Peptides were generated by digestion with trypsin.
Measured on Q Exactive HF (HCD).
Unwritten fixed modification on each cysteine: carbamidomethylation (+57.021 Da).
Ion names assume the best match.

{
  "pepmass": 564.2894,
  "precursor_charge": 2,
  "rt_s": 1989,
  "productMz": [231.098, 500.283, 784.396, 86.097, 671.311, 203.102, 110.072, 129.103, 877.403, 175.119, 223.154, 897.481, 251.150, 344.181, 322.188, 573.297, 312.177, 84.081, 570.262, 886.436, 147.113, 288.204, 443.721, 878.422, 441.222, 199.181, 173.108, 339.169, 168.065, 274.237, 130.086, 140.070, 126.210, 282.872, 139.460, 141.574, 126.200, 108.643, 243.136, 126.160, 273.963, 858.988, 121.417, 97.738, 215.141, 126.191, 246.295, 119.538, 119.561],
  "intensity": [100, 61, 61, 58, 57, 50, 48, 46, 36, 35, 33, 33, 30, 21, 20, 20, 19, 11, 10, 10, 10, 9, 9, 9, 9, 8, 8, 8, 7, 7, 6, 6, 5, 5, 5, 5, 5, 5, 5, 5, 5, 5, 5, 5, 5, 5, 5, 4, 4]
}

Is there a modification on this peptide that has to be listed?
No.

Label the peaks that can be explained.
immonium L/I	86.10
immonium H	110.07
y1	175.12
a2	203.10
internal LT	215.14
b2	231.10
internal EI	243.14
y2	312.18
b3	344.18
y3	441.22
y4	570.26
y5	671.31
y6	784.40
y7	897.48

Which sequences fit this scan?
TEILTEEHR (0.99)

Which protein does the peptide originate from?
Oxidation resistance protein 1 (mtd, A0A0B4K620), residues 1182 to 1190 (other genes whose proteins hold it: 3).